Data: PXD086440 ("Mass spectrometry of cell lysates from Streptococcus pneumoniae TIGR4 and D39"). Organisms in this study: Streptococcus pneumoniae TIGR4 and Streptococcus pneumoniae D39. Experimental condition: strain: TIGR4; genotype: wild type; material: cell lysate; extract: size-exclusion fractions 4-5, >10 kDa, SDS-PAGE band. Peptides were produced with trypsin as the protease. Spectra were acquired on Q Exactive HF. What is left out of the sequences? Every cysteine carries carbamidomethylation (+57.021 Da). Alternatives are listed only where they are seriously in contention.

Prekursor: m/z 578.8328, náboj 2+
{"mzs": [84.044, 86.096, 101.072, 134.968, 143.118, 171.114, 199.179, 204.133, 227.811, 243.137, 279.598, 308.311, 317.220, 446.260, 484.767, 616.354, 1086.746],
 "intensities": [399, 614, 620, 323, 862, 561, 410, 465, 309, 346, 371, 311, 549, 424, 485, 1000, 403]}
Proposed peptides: {"VAQEIGIELGK": 0.99}
Elemental formula: C51H89N13O17
Matched intensity: 71%
Backbone bonds with an ion: 5 of 10
From protein: Ribose-phosphate pyrophosphokinase 1 (prs1, P65239)
Location: 21-31
Species: Streptococcus pneumoniae
Precursor neutral mass: 1155.651 Da
Fragment annotation: 84.044 = Imm-E-H2O | 86.096 = Imm-L/I | 101.072 = Imm-Q | 143.118 = a2 | 171.114 = b2 | 204.133 = y2 | 317.220 = y3 | 446.260 = y4 | 484.767 = y9-H2O^2+ | 616.354 = y6